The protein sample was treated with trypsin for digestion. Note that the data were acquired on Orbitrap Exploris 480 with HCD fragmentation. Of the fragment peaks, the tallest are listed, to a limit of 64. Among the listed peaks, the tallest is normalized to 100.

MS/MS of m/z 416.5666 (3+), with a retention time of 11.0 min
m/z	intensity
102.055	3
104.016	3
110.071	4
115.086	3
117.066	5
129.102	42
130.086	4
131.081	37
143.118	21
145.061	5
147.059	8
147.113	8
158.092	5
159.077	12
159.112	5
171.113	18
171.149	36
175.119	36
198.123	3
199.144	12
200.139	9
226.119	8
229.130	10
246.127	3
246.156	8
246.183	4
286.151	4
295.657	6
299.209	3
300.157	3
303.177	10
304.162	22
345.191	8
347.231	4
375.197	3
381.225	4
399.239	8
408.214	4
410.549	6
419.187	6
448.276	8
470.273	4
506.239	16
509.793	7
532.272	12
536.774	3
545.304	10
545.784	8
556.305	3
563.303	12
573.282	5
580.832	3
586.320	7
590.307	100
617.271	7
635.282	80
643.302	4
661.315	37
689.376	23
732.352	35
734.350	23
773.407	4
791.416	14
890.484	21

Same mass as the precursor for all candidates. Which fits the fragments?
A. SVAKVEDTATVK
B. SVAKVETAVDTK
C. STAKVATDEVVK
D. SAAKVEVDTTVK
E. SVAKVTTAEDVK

D: SAAKVEVDTTVK.

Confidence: high
Ions assigned: 102.055 E immonium | 129.102 y1-H2O | 130.086 y1-NH3 | 131.081 a2 | 147.113 y1 | 159.077 b2 | 246.183 y2 | 347.231 y3 | 448.276 y4 | 509.793 y9²⁺ | 545.304 y10²⁺ | 563.303 y5 | 580.832 y11²⁺ | 586.320 b6 | 773.407 y7-H2O | 791.416 y7 | 890.484 y8